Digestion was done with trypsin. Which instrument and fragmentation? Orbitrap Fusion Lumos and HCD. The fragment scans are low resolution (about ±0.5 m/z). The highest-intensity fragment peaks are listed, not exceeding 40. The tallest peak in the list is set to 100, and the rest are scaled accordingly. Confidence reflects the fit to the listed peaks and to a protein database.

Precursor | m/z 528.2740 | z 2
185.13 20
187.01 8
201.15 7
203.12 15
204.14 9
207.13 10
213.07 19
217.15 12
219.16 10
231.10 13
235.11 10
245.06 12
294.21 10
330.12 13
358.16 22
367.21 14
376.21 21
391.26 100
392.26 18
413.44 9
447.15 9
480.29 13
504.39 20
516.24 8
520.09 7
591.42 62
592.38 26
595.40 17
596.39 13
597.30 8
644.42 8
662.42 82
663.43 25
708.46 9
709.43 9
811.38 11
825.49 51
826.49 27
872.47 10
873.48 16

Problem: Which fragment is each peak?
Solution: 294.21 is y2 +FK; 391.26 is y3 +P; 504.39 is y4 +L; 591.42 is y5 +S; 662.42 is y6 +A; 825.49 is y7 +Y; 413.44 is y7++; 231.10 is b2 +ET; 644.42 is y6-H2O; 213.07 is b2-H2O; 376.21 is b3-H2O; 447.15 is b4-H2O; 203.12 is a2; 520.09 is p-NH3++; 392.26 is y3 isotope; 592.38 is y5 isotope; 663.43 is y6 isotope; 826.49 is y7 isotope

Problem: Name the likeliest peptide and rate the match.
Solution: ETYASLPFK
Match confidence: confident